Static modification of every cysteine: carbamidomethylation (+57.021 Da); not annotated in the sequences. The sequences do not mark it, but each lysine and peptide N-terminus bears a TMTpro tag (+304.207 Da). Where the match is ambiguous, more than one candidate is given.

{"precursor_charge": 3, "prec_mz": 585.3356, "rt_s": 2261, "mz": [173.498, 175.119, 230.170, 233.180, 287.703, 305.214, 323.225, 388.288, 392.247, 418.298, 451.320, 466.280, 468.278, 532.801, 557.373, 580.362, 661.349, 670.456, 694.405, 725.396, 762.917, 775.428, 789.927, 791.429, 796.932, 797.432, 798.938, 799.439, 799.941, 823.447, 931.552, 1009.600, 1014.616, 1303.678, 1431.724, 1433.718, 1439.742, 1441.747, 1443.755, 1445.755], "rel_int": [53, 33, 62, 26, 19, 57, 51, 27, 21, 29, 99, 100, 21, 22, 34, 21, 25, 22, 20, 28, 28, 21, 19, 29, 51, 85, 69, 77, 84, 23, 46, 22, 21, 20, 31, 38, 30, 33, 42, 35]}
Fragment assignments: 466.280 (b5++), 451.320 (y1), 305.214 (tag ion), 931.552 (b5), 557.373 (b2-NH3), 418.298 (b1), 823.447 (y4), 670.456 (b3-NH3), 580.362 (y2), 1303.678 (b8), 694.405 (y3), 287.703 (b2++)
Peptide call: LRLEDENEK (prob. 0.99)
PTMs: only the fixed ones
Elemental formula: C63[13C]14H130N16[15N]4O25
Calculated mass: 1752.9867 Da
Error: -1.0 ppm
Explained intensity: 31%
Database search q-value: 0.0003
Protein's organism: Rattus norvegicus
Measured neutral mass: 1752.985 Da
Order not shown by the fragments: L3-D5

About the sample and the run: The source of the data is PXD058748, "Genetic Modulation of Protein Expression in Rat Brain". The origin of the sample is Rattus norvegicus. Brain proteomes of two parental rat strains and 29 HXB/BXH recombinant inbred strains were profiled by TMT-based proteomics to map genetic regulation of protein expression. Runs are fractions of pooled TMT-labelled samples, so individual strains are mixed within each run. Experimental condition: material: whole brain. Cleaved with trypsin. MS/MS on Orbitrap Fusion, fragmentation by HCD.